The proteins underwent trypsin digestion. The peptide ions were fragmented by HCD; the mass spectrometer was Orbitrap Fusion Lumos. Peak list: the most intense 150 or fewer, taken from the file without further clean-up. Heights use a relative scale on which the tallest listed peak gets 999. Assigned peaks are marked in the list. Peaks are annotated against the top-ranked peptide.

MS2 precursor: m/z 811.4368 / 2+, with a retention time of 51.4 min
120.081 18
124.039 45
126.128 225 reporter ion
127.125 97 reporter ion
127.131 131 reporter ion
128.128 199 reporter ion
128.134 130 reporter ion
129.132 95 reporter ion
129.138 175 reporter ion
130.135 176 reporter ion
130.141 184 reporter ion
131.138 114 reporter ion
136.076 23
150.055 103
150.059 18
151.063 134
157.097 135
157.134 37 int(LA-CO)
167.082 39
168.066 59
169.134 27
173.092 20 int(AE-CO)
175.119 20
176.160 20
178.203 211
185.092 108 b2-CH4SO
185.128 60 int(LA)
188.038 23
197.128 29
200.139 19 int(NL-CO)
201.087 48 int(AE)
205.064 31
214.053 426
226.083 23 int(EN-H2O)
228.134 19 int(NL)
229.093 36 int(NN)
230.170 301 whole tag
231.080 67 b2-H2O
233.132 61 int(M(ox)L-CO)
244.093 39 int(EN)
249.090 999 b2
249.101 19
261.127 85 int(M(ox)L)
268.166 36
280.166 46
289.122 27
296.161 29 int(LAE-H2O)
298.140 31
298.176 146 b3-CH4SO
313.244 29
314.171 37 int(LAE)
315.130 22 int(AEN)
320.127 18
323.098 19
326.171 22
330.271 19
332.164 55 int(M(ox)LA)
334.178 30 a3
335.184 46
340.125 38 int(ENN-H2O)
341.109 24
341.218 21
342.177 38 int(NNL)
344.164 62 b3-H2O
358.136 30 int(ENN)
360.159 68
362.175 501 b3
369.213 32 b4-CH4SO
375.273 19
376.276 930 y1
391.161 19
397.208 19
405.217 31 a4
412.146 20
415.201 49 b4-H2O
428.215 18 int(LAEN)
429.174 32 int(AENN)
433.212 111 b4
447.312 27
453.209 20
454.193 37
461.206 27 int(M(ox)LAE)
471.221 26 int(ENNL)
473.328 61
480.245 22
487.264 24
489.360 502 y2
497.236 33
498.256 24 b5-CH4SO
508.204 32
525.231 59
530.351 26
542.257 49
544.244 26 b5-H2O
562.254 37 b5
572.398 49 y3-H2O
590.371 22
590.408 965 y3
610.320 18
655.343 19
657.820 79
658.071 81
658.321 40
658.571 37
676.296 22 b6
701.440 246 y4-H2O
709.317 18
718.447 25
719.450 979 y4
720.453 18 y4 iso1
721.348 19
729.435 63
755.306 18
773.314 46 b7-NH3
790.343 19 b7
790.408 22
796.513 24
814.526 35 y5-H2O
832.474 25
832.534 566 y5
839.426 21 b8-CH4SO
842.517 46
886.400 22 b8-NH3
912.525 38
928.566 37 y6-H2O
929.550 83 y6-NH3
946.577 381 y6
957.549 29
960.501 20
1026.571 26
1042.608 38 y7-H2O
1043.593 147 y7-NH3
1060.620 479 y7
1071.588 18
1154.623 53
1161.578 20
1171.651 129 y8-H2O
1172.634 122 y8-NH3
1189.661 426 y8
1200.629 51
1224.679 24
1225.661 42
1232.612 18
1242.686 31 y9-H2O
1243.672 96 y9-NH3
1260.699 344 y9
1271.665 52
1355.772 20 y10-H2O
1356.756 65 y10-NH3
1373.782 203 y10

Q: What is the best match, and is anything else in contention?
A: {"TM(ox)LAENNLETLK(tmt)": "99%"}

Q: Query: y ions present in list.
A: y1, y2, y3, y4, y5, y6, y7, y8, y9 and y10.

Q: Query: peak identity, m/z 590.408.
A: At m/z 590.408 the ion is y3, which denotes the last 3 residues (TLK), charge 1+.